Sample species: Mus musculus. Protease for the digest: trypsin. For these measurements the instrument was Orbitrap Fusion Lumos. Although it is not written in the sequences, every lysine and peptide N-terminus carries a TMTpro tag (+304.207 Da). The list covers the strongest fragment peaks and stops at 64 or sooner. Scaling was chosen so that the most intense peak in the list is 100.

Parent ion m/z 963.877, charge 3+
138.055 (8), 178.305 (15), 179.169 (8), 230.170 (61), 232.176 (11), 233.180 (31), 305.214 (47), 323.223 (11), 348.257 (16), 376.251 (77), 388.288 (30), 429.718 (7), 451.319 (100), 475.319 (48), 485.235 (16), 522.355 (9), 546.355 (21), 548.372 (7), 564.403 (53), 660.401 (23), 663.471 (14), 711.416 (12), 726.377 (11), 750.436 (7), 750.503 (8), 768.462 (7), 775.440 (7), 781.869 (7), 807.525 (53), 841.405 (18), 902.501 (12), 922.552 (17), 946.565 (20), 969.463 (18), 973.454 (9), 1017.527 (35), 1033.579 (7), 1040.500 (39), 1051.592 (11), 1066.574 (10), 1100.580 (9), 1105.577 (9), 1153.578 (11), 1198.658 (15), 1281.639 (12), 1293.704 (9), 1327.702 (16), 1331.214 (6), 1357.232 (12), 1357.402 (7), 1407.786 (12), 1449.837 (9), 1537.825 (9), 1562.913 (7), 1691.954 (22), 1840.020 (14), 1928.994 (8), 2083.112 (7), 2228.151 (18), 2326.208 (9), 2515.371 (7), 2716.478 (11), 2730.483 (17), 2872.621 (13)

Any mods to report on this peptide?
Nope.

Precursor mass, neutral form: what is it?
The neutral mass is 2888.609 Da, from (m/z − 1.00728) × 3.

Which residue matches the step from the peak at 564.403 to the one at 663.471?
The match is valine (V): gap 99.068, residue mass 99.068.

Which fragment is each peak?
451.319: y1, 564.403: y2, 663.471: y3, 750.503: y4, 807.525: y5, 922.552: y6, 1051.592: y7, 1198.658: y8, 1327.702: y9, 376.251: b1, 475.319: b2, 546.355: b3, 660.401: b4, 902.501: b6, 1017.527: b7, 1449.837: b8, 1562.913: b9, 1691.954: b10, 2326.208: b16, 1033.579: y7-H2O, 348.257: a1, 305.214: intact tag

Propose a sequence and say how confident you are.
AVANNQDKLEFEDGSVLK
Posterior probability: 99%

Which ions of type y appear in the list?
y1, y2, y3, y4, y5, y6, y7, y8 and y9.